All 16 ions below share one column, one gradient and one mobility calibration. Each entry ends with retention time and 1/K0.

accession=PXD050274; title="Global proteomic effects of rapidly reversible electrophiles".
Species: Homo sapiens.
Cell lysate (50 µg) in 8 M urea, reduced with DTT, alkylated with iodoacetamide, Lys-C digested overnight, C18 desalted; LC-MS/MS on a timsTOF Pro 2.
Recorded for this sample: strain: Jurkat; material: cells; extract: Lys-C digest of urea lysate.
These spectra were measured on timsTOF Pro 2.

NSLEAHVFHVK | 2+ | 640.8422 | 23.2 min | 0.971
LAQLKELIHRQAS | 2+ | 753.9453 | 25.4 min | 1.027
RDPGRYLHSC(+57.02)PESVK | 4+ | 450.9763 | 17.9 min | 0.797
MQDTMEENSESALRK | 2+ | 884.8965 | 21.1 min | 1.076
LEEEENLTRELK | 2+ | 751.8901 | 26.0 min | 1.023
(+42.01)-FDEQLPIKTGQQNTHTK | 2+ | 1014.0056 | 25.5 min | 1.169
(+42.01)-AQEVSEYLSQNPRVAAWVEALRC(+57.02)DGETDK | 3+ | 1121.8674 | 48.8 min | 1.254
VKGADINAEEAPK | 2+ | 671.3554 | 18.0 min | 0.969
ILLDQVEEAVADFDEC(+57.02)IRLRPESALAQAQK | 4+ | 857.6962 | 50.7 min | 1.007
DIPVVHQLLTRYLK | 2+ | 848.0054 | 43.0 min | 1.119
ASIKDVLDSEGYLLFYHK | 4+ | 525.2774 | 43.6 min | 0.805
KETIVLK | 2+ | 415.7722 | 18.5 min | 0.775
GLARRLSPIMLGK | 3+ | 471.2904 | 27.1 min | 0.788
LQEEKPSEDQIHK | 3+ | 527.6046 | 15.9 min | 0.811
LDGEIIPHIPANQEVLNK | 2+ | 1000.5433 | 34.3 min | 1.167
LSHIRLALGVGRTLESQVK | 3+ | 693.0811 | 30.0 min | 0.989